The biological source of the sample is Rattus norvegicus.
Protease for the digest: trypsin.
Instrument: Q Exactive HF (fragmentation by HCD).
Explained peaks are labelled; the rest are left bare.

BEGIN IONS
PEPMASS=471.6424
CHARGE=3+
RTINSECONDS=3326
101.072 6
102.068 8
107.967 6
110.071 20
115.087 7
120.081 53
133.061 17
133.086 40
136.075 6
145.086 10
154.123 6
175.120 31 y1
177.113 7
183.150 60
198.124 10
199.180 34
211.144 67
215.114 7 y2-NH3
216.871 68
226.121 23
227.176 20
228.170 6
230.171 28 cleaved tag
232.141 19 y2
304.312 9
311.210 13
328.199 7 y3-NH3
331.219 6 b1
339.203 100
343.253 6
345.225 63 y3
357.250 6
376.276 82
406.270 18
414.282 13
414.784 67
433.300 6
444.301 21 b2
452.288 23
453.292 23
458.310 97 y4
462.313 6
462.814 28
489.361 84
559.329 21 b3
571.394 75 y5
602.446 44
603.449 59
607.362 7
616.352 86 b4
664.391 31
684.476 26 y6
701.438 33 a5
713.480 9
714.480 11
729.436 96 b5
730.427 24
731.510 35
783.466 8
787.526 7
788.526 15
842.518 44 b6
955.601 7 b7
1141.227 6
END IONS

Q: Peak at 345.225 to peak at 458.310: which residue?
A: The spacing comes out at 113.085. That corresponds to leucine or isoleucine (L/I), residue mass 113.084.

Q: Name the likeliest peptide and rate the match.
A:
1. (tmt)-TIDGILLLIGR	very strong, 99%

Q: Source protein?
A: Cullin-4A (Cul4a, B2RYJ3), residues 192 to 202.

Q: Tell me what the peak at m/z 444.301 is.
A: The ion observed at m/z 444.301 is b2. It represents the first 2 residues (TI), charge 1+.

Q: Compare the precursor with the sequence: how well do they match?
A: The calculated m/z equals 471.6395; accordingly, the error equals +6.2 ppm.

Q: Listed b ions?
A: b1, b2, b3, b4, b5, b6 and b7.